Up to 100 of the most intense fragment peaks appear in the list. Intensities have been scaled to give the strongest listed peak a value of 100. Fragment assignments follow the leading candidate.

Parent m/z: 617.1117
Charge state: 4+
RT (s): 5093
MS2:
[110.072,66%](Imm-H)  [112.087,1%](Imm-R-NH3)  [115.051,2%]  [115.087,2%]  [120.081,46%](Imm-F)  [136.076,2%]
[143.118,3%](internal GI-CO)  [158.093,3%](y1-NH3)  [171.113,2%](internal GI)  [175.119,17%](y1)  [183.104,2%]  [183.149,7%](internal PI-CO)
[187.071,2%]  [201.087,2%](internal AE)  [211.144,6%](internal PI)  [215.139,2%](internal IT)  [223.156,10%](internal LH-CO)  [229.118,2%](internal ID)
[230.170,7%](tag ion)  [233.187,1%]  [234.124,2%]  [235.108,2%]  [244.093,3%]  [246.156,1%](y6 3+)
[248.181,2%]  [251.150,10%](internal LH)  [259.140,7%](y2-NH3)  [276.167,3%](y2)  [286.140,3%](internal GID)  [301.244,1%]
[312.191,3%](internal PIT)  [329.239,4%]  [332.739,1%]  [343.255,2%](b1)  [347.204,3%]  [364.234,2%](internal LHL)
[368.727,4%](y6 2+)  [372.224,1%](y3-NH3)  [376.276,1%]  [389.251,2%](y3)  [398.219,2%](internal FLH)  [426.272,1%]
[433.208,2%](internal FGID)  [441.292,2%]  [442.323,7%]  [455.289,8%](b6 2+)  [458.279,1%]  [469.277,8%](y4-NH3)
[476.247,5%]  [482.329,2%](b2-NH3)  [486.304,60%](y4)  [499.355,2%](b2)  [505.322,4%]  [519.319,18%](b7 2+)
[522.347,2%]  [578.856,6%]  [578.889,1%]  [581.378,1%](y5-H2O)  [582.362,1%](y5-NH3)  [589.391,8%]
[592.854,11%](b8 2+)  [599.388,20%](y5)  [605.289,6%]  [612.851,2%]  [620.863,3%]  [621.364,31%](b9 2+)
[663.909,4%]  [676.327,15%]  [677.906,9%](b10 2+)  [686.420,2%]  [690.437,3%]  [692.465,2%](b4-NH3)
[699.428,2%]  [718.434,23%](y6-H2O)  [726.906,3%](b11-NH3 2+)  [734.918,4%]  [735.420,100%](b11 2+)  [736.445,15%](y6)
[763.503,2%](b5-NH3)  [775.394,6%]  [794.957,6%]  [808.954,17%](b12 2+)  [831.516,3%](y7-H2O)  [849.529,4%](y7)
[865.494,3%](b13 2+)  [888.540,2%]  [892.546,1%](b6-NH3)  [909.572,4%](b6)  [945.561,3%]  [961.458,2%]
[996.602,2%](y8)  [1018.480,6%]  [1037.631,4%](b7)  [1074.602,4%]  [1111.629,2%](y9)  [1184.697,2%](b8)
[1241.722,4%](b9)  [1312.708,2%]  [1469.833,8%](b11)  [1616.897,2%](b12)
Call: [TMT6plex]-LRPIAEQFGIDFLHLPITR [0.99]
Modified residues: a TMT 6/10/11-plex tag on the N-terminus; Precursor error: +0.8 ppm; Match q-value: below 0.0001; Neutral mass: 2464.418 Da
Looks chimeric with: [TMT6plex]-VLFEIGGEVAEETAR/3 at m/z 617.00, with 347.204 (y3), 442.323 (b2), 476.247 (y4), 589.391 (b3), 605.289 (y5), 676.327 (y6), 775.394 (y7), 888.540 (b6), 945.561 (b7), 961.458 (y9), 1018.480 (y10), 1074.602 (b8)

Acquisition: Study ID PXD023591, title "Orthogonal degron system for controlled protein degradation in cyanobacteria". Derived from Synechococcus elongatus PCC 7942 = FACHB-805. The sample: strain: PCC 7942; method: TMT labelling, nanoLC-MS/MS Q Exactive HF-X, HCD DDA; mixed conditions: uninduced, 2 h induced, 4 h induced degron system (3 replicates each). The enzyme used for digestion was trypsin.